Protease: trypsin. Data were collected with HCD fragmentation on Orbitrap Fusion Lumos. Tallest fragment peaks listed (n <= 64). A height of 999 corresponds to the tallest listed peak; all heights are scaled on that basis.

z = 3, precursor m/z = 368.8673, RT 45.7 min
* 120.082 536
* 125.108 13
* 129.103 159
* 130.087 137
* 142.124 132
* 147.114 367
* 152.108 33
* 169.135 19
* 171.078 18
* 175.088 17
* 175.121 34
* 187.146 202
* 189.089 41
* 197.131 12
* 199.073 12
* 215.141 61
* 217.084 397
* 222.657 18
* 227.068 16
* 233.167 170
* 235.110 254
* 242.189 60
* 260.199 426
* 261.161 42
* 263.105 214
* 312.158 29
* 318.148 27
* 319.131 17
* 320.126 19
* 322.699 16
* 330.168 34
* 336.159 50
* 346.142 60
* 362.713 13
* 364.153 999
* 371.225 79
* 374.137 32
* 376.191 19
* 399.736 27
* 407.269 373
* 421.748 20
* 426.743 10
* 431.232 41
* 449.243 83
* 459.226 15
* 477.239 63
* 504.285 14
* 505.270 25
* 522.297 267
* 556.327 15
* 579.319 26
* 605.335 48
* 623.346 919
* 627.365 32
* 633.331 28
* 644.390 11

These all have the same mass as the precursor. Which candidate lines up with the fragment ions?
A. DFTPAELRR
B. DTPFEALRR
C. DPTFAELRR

The answer is A, DFTPAELRR. b and y ion matches: 8 for A, 5 for B and 4 for C.

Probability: 99%
Peak assignments: 120.082 (immonium F); 175.121 (y1); 222.657 (y3²⁺); 235.110 (a2); 263.105 (b2); 322.699 (y5²⁺); 336.159 (a3); 346.142 (b3-H2O); 362.713 (y6-NH3²⁺); 364.153 (b3); 371.225 (y6²⁺); 421.748 (y7²⁺); 556.327 (y4-NH3); 627.365 (y5-NH3); 644.390 (y5)